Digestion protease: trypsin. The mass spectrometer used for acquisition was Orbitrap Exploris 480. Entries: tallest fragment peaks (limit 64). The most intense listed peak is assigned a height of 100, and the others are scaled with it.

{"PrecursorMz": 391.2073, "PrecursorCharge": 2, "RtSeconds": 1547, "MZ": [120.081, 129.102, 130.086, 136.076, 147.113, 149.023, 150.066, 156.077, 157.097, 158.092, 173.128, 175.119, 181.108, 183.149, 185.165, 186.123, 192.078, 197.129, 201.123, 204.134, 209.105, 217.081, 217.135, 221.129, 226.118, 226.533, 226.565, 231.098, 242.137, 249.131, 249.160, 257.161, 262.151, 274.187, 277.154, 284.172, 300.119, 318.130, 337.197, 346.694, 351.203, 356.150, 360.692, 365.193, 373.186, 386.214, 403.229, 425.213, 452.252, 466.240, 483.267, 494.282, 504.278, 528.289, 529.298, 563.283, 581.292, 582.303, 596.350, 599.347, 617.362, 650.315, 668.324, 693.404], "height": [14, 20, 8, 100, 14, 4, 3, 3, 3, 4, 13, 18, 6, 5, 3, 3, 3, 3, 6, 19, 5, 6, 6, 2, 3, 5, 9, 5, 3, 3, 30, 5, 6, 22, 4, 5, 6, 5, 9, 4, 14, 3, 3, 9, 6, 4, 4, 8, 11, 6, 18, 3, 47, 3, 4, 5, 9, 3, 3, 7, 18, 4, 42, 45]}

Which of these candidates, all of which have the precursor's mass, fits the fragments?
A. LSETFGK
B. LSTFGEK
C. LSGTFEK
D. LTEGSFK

LSETFGK, labeled A. Series b and y, matched ions: 7 for A, 4 for B, 4 for C and 2 for D.

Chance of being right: 0.99
Interpreted peaks: 120.081 is F immonium, 129.102 is y(1)-H2O, 130.086 is y(1)-NH3, 147.113 is y(1), 173.128 is a(2), 186.123 is y(2)-H2O, 201.123 is b(2), 204.134 is y(2), 300.119 is internal SET-H2O, 318.130 is internal SET, 351.203 is y(3), 452.252 is y(4), 563.283 is y(5)-H2O, 581.292 is y(5), 650.315 is y(6)-H2O, 668.324 is y(6)
Apparently also in the isolation window: IGVAHPLPPNR (3+, m/z 390.90): 175.119 is y(1), 386.214 is y(3), 483.267 is y(4), 596.350 is y(5), 693.404 is y(6)